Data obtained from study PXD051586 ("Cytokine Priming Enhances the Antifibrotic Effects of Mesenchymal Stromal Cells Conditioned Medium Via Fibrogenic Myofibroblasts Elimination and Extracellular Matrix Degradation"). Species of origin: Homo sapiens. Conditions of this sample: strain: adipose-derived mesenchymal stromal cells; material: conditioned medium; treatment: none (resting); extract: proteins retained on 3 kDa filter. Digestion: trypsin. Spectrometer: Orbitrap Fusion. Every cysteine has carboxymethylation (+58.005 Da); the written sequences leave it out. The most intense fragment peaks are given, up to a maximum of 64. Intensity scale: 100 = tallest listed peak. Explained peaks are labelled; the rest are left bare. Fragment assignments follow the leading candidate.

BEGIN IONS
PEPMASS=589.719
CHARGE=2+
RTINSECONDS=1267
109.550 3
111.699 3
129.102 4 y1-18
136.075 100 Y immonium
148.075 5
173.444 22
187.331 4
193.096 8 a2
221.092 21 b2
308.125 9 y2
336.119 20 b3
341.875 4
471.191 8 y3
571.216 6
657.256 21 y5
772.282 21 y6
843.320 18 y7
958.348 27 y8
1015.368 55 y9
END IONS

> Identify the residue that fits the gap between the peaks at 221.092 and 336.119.
They sit 115.027 apart, and that matches asparagine (N) with deamidation (residue mass 115.027).

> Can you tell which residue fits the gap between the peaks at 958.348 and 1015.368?
It works out to 57.020, which fits glycine (G) (residue mass 57.021).

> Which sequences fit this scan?
1) YGN[+0.9840]ADGEYCK - confident

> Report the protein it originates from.
72 kDa type IV collagenase (MMP2, P08253), residues 225 to 234.

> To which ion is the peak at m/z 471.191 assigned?
The peak at m/z 471.191 is assigned to y3, which represents the last 3 residues (YCK), charge 1+.

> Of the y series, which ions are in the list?
y2, y3, y5, y6, y7, y8 and y9.

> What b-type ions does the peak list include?
b2 and b3.